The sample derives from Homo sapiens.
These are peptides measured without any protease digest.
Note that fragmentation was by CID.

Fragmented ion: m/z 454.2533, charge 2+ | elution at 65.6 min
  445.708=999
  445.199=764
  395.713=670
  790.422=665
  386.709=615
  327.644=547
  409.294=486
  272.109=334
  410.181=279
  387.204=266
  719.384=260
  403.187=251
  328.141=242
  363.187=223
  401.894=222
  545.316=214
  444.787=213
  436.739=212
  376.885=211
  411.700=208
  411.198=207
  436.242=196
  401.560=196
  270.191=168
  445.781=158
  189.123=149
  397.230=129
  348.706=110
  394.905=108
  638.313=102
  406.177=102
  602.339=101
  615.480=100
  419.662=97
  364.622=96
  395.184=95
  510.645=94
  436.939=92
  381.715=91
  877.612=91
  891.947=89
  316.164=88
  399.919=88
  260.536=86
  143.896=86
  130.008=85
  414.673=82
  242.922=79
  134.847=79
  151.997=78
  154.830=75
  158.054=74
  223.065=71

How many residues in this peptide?
8 residues.

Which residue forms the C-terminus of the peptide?
That is valine (V).

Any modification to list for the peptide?
Modifications to report: none.

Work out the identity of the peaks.
189.123 y2 +AV, 363.187 y4 +SS, 638.313 y6 +FQ, 270.191 b2 +LR, 545.316 b4 +FQ, 719.384 b6 +SS, 790.422 b7 +A, 395.713 b7 2+, 386.709 b7-H2O 2+, 387.204 b7-NH3 2+

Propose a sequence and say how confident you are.
LRFQSSAV
Conf.: highly likely

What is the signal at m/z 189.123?
m/z 189.123 is y2: the last 2 residues (AV), charge 1+.